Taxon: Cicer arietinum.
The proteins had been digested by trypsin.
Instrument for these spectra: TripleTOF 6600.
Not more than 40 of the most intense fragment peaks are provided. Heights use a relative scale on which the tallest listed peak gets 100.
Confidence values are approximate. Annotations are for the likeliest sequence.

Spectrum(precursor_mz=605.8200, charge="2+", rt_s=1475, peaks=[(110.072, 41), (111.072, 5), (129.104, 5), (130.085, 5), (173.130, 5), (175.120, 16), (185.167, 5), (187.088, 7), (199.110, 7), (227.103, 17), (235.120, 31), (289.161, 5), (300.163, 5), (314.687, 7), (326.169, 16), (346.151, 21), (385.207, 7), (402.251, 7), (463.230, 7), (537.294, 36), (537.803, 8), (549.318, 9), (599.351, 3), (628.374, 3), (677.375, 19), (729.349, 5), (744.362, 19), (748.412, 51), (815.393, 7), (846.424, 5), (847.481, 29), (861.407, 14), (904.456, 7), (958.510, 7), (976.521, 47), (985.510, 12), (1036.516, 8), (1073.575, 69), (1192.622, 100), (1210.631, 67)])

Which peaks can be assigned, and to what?
175.12  y1 +R
289.16  y3 +GG
402.25  y4 +L
549.32  y5 +F
677.38  y6 +Q
748.41  y7 +A
847.48  y8 +V
976.52  y9 +E
1073.58  y10 +P
537.29  y10++
235.12  b2 +HP
463.23  b4 +EV
1036.52  b10
958.51  y9-H2O
346.15  b3-H2O
904.46  b8-H2O
1210.63  prec
199.11  internal PE-CO
227.10  internal PE
326.17  internal PEV
110.07  H immonium

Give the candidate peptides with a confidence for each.
HPEVAQFLGGR
Est. probability: 0.99

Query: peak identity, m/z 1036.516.
You are looking at b10 at m/z 1036.516, which corresponds to the first 10 residues (HPEVAQFLGG), charge 1+.

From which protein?
Uncharacterized protein At2g17340-like (LOC101508847, A0A1S2Z4M2), residues 344 to 354.

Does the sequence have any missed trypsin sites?
None.